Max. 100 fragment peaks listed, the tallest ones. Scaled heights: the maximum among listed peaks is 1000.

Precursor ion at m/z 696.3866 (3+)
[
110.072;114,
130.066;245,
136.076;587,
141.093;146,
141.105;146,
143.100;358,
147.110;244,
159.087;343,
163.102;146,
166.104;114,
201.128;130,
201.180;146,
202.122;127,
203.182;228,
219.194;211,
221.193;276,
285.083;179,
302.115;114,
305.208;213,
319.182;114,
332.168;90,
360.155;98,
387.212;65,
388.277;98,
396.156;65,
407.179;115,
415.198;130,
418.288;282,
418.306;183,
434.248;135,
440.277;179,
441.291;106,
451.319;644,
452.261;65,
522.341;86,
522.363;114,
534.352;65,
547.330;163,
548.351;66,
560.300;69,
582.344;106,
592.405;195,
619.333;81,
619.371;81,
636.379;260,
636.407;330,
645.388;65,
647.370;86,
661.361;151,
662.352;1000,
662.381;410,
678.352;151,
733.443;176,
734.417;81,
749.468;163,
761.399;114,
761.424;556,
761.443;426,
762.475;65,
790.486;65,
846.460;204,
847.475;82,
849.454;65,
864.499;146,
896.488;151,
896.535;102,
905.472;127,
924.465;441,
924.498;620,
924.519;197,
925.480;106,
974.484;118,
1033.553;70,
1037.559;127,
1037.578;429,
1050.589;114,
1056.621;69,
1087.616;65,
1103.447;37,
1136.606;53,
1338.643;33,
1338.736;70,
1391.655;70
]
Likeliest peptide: (itraq8)-IEDVYIWDINAK(itraq8), 0.99
PTMs: an iTRAQ 8-plex tag on the N-terminus and an iTRAQ 8-plex tag on K12; Theoretical neutral mass: 2086.1560 Da; Precursor mass error: -8.6 ppm; Cleavages seen: 9 of 11; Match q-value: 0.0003; Protein: Bifunctional NAD(P)H-hydrate repair enzyme (nnrE, A0A097QS29); Protein positions: 3-14; Protein's organism: Thermococcus eurythermalis; Stretches of unproven order: I1-E2, D3-V4
Assigned peaks: y1 (451.319) | b5 (924.498) | Y immonium (136.076) | b6 (1037.578) | b4 (761.443) | y3 (636.407) | a4 (733.443) | y4 (749.468) | b2 (547.330) | y5 (864.499) | internal IWD (415.198) | y2 (522.363) | y6 (1050.589) | y7++ (582.344) | y5-NH3 (847.475) | y3-NH3 (619.371) | y6-NH3 (1033.553)

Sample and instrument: Organism(s): Thermococcus eurythermalis. Recorded for this sample: strain: A501; material: cells; medium: Thermococcales rich medium; genome: CP008887-CP008888. The sample was digested using trypsin. The mass spectrometer was TripleTOF 5600.